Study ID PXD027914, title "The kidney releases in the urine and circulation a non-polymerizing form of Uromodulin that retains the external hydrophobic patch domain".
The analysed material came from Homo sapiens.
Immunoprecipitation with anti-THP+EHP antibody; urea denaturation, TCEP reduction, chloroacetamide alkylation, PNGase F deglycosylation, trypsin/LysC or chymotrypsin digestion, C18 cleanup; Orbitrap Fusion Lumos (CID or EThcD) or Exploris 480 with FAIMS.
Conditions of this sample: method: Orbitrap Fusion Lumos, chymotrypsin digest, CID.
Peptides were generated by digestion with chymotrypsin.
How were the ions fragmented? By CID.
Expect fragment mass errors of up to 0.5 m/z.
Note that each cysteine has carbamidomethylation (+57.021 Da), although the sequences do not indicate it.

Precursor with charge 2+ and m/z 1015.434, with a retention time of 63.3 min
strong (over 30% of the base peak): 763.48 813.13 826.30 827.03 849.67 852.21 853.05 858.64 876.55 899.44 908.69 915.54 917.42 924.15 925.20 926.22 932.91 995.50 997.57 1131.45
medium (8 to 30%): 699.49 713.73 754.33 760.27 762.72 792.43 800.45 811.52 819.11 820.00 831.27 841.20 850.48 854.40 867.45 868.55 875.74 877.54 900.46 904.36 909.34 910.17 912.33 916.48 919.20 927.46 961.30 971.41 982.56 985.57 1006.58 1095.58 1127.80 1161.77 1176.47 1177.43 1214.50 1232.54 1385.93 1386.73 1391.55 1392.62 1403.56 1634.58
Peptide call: STKDQDNDLNTGNCAVMF (prob. 0.90)
Modified residues: only the fixed ones; Monoisotopic mass: 2028.8517 Da; Explained intensity: 12%; Backbone bonds with an ion: 6 of 17; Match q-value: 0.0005; Protein: Ficolin-2 (FCN2, Q15485); Organism: Homo sapiens; Neutral mass: 2028.853 Da; Order not shown by the fragments: S1-D8, L9-N10, G12-N13, C14-A15, V16-M17
Peak annotations:
899.44,y_8
900.46,y_8 M+1
904.36,b_8
932.91,b_17^2
1006.58,prec-18^2
1131.45,b_10
1214.50,b_11-18
1232.54,b_11
1403.56,b_13
1634.58,b_15